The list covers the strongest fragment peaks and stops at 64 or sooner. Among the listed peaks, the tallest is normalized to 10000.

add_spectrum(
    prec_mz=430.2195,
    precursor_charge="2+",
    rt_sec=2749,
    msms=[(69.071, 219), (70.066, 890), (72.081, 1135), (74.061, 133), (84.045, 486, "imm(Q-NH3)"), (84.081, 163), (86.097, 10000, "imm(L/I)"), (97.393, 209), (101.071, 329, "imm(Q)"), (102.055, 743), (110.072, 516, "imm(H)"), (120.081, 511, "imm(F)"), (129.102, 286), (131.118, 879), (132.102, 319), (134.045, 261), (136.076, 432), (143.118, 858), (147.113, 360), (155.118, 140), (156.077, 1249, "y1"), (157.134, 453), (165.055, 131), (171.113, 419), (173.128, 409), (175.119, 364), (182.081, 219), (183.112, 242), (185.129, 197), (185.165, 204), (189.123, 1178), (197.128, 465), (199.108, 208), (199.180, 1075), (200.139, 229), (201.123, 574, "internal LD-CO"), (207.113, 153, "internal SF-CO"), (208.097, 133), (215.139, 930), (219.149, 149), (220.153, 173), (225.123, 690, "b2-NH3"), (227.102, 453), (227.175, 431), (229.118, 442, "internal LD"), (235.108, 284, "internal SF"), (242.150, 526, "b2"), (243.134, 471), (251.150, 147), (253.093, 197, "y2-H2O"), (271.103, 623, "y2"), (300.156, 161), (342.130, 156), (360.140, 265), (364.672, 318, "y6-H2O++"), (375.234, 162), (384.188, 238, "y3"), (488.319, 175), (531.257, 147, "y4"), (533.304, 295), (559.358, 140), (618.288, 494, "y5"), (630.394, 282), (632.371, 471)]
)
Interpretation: IQSFLDH (prob. 98%)
PTMs: none
Chemical formula: C39H58N10O12
Calculated monoisotopic mass: 858.4236 Da
Precursor mass error: +1.0 ppm
Cleavage: one end was not made by the enzyme
Residues whose order the peaks leave open: I1-Q2

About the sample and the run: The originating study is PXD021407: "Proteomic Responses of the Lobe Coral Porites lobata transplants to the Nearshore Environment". The analysed material came from Porites lobata. Conditions of this sample: material: coral fragment; extract: host S9 post-mitochondrial protein fraction, tryptic digest. Enzyme used for proteolysis: trypsin. Peptides were fragmented with HCD and the spectra were recorded on Q Exactive.